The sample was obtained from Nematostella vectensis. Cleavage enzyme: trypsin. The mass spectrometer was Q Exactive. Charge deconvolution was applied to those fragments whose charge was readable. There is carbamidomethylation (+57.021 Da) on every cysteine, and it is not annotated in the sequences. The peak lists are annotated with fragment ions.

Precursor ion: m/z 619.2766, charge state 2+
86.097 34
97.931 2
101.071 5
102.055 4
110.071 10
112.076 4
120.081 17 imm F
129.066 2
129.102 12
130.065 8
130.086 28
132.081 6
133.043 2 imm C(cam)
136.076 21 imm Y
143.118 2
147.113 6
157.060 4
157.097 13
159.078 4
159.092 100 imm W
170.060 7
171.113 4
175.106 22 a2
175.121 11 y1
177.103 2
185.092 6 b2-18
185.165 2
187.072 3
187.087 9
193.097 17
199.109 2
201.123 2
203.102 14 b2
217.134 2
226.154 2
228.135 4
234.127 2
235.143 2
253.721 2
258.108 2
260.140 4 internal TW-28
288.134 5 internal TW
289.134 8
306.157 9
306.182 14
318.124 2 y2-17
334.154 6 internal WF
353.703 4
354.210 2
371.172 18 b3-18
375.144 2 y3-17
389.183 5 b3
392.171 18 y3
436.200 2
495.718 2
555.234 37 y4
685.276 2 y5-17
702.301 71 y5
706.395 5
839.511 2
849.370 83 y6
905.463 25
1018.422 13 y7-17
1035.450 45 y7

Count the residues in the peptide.
A total of 9 residues.

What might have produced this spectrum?
TTWFFYGCR, 0.99